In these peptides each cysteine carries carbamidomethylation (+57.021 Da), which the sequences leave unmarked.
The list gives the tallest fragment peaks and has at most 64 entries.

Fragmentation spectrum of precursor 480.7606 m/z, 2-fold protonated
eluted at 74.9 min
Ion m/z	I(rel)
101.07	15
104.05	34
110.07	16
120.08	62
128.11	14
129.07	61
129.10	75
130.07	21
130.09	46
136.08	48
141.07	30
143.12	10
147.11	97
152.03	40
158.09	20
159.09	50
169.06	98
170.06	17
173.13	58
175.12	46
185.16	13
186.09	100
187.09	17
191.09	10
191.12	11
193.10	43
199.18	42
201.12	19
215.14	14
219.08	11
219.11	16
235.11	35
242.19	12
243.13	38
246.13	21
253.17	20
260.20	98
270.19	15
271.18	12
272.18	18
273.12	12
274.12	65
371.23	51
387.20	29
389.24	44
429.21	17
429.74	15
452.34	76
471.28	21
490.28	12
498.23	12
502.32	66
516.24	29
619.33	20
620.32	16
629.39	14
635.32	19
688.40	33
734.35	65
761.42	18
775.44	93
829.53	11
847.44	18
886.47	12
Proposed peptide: GQSWLELK (99%)
Modifications: none
Molecular formula: C44H69N11O13
Calculated monoisotopic mass: 959.5076 Da
Mass error: -1.0 ppm
Explained intensity: 44%
Bonds covered: 6 of 7
Protein's organism: Bombyx mori
Precursor neutral mass: 959.507 Da
Fragment matches: 147.11: y1 | 260.20: y2 | 389.24: y3 | 502.32: y4 | 688.40: y5 | 775.44: y6 | 186.09: b2 | 273.12: b3 | 129.10: y1-18 | 130.09: y1-17 | 242.19: y2-18 | 371.23: y3-18 | 886.47: y7-17 | 169.06: b2-17 | 158.09: a2 | 387.20: int. SWL | 429.21: int. WLE | 101.07: immonium Q | 159.09: immonium W

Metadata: The sample analysed here came from Bombyx mori. Digestion protease: trypsin. Instrument used: Orbitrap Exploris 480. Fragmentation used: HCD.